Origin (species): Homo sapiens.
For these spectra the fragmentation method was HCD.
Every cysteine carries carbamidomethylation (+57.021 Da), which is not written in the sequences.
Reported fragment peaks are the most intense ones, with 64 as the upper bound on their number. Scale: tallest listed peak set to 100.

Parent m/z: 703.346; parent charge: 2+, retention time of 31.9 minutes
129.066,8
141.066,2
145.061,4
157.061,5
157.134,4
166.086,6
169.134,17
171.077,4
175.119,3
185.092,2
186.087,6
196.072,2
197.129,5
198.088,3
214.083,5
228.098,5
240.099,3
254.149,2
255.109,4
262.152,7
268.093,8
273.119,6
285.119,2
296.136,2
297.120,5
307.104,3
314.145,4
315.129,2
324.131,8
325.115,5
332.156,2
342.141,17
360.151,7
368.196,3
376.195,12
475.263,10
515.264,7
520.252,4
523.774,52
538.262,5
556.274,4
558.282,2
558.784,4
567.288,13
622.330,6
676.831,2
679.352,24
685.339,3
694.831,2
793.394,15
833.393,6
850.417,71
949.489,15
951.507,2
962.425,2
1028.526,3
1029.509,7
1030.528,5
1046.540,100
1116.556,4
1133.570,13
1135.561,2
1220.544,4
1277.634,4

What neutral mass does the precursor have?
The value is 1404.677 Da, the product of (m/z − 1.00728) and 2.

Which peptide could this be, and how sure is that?
1. GAGSSPVGNGFVNSR [confident, 99%]

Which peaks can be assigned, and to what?
1046.540  y10
850.417  y8
523.774  y10++
679.352  y6
169.134  int(PV-CO)
342.141  b5-H2O
949.489  y9
793.394  y7
1133.570  y11
567.288  y11++
376.195  y3
475.263  y4
129.066  b2
515.264  y10-NH3++
1029.509  y10-NH3
262.152  y2
360.151  b5
186.087  b3
273.119  b4
622.330  y5
833.393  y8-NH3
538.262  b7-H2O
197.129  int(PV)
255.109  b4-H2O
145.061  int(GS)
1277.634  y13
556.274  b7
175.119  y1
1028.526  y10-H2O
368.196  int(PVGN)
254.149  int(PVG)
694.831  parent-NH3++
185.092  int(SP)
558.282  y11-H2O++
332.156  a5